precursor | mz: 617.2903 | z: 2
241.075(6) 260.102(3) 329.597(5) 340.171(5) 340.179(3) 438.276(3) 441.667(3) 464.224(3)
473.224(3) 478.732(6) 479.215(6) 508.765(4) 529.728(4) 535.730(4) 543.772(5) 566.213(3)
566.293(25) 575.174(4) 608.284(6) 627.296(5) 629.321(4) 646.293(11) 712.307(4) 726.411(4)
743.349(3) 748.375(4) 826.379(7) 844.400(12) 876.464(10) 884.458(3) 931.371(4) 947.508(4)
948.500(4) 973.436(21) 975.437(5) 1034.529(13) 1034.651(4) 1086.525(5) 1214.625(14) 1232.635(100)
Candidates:
- C[Carbamidomethyl]RIDTPTELE [98%]
Elemental formula: C50H84N14O20S
Theoretical neutral mass: 1232.5707 Da
Precursor mass error: -3.8 ppm
Matched intensity: 21%
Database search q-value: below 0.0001
Taxon: Caulobacter vibrioides
Measured neutral mass: 1232.566 Da
Residues the ladder does not order: C1-T5
Annotation: 473.224 y4-H2O, 543.772 b9++, 608.284 parent-H2O++, 646.293 b5, 743.349 b6, 826.379 b7-H2O, 844.400 b7, 973.436 b8, 1086.525 b9

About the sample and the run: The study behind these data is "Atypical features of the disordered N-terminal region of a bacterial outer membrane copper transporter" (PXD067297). Organism: Caulobacter vibrioides NA1000. Sample conditions: strain: NA1000; medium: PYE. The digesting enzyme was trypsin. Which instrument? timsTOF Pro.